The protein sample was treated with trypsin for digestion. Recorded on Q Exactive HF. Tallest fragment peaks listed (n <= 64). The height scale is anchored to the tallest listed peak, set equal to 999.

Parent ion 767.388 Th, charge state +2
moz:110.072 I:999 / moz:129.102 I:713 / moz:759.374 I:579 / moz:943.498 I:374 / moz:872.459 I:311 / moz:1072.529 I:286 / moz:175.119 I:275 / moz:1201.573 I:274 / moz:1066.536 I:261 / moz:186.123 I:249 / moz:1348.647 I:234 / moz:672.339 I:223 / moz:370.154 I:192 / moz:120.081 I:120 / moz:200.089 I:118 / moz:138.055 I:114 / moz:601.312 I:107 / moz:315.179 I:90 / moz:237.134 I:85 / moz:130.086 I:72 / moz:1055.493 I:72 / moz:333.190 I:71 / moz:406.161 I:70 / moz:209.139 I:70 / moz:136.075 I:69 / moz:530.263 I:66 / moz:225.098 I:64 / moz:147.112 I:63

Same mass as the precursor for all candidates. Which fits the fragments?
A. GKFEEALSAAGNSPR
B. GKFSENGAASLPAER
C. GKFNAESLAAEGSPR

GKFEEALSAAGNSPR, labeled A.

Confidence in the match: firm
Assignments:
mz,ion
759.374,y8
943.498,y10
872.459,y9
1072.529,y11
175.119,y1
1201.573,y12
186.123,b2
1348.647,y13
672.339,y7
120.081,immonium F
601.312,y6
315.179,b3-H2O
1055.493,y11-NH3
333.190,b3
406.161,int. FEE
530.263,y5